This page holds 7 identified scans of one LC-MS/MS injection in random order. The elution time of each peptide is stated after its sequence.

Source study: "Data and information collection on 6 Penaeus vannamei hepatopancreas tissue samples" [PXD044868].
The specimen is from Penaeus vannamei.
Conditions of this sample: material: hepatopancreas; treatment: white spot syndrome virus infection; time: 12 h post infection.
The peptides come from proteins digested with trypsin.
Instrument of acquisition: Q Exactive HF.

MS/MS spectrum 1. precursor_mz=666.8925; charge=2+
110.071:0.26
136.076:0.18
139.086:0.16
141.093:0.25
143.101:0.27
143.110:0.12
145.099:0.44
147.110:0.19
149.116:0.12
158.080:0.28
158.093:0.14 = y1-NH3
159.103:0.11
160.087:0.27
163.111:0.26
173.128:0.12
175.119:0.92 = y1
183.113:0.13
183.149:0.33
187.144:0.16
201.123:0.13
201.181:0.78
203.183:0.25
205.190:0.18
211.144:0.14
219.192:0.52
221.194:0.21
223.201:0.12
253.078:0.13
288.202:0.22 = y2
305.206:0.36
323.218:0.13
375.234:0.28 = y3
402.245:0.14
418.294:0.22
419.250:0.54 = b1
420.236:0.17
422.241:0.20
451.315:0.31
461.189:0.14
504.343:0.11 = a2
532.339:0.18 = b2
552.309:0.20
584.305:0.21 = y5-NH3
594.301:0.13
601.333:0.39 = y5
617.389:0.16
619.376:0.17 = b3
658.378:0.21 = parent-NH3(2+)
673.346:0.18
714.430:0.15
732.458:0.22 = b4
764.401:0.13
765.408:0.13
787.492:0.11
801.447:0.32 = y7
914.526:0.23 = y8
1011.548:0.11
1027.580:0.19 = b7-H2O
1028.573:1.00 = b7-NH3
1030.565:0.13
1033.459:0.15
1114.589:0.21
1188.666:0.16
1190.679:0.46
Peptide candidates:
1. (+304.21)-NLSLPESIR - 0.99
Recorded at 38.1 min

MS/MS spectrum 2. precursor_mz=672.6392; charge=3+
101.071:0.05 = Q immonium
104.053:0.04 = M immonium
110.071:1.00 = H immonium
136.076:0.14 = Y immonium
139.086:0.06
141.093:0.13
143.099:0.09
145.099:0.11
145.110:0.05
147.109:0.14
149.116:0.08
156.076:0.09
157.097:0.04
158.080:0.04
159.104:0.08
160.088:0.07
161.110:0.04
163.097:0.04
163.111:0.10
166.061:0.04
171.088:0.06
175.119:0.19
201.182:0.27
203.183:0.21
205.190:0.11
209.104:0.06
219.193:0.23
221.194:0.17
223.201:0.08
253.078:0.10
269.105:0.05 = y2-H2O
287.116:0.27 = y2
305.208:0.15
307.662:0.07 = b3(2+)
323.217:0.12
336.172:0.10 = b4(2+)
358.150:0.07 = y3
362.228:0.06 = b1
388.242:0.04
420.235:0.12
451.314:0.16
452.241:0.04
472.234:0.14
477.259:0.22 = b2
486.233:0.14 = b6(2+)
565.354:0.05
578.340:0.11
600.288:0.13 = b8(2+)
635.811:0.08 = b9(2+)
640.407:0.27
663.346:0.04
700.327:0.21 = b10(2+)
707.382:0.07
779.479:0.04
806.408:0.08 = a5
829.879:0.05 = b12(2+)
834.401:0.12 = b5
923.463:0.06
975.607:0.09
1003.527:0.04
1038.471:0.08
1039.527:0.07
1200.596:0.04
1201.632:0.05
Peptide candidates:
1. (+304.21)-GDHGYHLDAEMQAHM - 0.99
Recorded at 31.8 min

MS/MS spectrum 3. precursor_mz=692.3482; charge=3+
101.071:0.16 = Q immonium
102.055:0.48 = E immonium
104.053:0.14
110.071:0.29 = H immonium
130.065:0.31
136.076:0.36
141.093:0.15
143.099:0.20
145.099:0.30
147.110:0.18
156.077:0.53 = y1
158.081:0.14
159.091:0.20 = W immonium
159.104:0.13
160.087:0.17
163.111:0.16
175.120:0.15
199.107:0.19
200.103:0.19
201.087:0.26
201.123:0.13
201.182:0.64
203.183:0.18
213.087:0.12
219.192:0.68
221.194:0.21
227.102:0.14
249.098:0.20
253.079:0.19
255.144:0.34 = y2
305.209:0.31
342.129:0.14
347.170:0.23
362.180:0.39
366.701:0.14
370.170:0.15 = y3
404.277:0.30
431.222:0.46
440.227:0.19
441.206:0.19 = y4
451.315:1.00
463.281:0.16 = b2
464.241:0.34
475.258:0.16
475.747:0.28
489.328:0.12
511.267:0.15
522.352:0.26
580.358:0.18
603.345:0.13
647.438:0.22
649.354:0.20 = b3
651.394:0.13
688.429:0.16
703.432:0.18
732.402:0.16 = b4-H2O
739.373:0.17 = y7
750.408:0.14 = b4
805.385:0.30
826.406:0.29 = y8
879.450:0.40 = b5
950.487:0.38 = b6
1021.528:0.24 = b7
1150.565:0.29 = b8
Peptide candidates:
1. (+304.21)-GTWTEAAEVSGLQADVH - 0.99
Recorded at 44.4 min

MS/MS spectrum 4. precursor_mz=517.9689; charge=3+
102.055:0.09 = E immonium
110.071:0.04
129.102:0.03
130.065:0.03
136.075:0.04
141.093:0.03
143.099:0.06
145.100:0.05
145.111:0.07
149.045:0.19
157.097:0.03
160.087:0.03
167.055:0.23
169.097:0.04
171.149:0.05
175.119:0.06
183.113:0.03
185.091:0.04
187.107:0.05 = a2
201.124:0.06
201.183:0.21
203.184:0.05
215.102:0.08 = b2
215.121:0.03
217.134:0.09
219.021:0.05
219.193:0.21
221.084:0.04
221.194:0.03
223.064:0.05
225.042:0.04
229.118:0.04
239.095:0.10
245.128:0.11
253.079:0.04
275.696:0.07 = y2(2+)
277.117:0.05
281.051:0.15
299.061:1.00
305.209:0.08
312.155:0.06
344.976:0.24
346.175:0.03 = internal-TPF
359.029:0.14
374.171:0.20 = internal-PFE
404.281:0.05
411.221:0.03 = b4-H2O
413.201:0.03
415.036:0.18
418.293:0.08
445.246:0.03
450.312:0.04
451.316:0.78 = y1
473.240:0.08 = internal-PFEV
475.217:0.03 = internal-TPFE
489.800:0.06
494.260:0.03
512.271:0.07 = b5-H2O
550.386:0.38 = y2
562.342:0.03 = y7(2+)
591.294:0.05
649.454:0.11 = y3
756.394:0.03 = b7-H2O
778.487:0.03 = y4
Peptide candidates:
1. VDLTTPFEVVK(+304.21) - 0.99
Recorded at 47.7 min

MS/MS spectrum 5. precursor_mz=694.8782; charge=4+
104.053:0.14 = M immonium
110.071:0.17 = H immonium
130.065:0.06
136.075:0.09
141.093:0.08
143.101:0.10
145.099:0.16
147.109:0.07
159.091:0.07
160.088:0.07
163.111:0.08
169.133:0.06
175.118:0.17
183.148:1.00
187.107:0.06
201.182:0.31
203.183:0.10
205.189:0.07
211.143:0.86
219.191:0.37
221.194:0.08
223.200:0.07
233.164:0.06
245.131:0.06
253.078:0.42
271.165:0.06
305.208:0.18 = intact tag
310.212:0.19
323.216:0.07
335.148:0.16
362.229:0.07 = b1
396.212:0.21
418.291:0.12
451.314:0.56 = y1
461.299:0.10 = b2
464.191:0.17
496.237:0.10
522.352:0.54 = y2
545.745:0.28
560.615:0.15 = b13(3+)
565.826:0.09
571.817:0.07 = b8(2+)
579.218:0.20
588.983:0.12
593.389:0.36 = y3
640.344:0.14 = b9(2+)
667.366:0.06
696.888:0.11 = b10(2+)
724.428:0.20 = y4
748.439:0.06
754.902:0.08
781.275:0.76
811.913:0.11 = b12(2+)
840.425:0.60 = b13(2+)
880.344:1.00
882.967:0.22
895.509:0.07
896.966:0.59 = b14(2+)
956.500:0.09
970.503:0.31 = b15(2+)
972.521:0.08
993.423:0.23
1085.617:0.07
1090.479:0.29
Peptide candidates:
1. (+304.21)-GVIC(+57.02)TGIHHIDDGIFLMAAK(+304.21) - 0.99
Recorded at 51.3 min

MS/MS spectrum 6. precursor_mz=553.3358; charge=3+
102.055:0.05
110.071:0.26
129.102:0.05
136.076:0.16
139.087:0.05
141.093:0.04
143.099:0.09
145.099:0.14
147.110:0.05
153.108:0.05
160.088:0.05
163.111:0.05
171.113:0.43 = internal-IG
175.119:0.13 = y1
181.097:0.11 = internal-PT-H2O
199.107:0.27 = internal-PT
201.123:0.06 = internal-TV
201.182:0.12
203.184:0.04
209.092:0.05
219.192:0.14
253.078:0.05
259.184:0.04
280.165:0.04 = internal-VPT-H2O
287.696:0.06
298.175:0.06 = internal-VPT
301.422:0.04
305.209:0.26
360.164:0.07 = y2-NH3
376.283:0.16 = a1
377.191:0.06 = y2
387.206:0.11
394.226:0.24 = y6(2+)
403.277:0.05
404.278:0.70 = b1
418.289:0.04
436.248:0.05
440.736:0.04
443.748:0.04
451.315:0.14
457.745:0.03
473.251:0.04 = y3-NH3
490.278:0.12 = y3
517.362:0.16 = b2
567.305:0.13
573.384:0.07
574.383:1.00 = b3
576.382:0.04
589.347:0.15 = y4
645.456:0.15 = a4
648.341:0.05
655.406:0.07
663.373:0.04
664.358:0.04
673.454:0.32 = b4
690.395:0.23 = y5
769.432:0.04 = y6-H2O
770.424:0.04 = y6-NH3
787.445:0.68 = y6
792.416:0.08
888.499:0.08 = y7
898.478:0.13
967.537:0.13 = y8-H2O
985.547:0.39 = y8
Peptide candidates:
1. (+304.21)-VIGVPTPTVIW(+15.99)R - 0.90
Recorded at 50.1 min

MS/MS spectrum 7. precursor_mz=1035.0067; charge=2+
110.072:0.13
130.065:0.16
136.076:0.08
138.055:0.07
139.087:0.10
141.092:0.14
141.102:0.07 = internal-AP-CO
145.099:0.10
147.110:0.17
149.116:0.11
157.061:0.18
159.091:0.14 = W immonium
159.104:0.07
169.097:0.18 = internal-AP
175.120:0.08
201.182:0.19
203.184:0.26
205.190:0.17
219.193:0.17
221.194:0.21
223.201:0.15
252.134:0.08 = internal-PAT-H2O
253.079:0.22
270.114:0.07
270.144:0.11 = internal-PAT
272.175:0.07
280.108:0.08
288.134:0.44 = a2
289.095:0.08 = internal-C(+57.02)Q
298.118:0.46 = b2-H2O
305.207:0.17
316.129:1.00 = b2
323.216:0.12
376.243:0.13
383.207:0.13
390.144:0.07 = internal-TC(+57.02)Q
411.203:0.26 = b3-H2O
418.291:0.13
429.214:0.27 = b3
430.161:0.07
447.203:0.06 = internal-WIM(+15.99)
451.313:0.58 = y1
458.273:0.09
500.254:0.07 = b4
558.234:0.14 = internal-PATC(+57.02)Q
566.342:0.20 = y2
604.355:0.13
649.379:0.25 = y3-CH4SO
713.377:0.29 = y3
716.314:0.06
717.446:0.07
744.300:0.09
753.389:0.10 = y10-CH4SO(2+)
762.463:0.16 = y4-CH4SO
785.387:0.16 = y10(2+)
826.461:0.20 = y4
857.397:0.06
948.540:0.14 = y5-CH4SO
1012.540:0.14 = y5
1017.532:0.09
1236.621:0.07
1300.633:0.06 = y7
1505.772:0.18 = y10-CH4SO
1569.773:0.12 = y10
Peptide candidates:
1. EWIAPATC(+57.02)QWIM(+15.99)DK(+304.21) - 0.99
Recorded at 47.0 min